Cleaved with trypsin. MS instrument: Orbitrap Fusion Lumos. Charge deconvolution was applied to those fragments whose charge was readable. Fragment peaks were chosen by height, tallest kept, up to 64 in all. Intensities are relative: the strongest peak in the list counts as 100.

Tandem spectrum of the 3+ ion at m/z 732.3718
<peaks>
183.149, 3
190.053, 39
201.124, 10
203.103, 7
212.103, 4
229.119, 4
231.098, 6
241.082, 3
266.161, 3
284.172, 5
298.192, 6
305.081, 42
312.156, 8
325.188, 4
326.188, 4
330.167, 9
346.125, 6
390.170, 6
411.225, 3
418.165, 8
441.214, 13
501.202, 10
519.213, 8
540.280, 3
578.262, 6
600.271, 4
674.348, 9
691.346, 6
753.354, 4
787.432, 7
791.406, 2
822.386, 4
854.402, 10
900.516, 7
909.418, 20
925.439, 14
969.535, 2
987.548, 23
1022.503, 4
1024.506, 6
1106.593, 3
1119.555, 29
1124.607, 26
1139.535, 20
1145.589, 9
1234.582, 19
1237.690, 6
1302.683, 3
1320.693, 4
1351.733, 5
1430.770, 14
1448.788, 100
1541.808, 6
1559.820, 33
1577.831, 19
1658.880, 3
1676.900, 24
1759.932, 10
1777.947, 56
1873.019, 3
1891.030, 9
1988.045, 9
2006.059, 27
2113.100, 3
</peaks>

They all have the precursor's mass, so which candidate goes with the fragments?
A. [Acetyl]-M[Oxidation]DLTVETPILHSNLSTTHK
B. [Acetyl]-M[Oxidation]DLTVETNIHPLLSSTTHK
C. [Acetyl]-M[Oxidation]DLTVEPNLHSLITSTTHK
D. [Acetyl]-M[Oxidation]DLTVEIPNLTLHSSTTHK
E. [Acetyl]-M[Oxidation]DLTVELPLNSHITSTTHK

C ([Acetyl]-M[Oxidation]DLTVEPNLHSLITSTTHK).

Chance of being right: 99%
Fragment ions:
284.172	y2
674.348	y6
787.432	y7
900.516	y8
987.548	y9
1124.607	y10
1237.690	y11
1351.733	y12
1448.788	y13
1577.831	y14
1676.900	y15
1777.947	y16
1891.030	y17
2006.059	y18
190.053	b1
305.081	b2
418.165	b3
519.213	b4
266.161	y2-H2O
969.535	y9-H2O
1106.593	y10-H2O
1430.770	y13-H2O
1559.820	y14-H2O
1658.880	y15-H2O
1759.932	y16-H2O
1873.019	y17-H2O
1988.045	y18-H2O
241.082	b2-CH4SO
501.202	b4-H2O
600.271	b5-H2O
390.170	a3
201.124	int(TV)
203.103	int(TT)
212.103	int(PN)
229.119	int(DL)
312.156	int(DLT-H2O)
325.188	int(PNL)
330.167	int(DLT)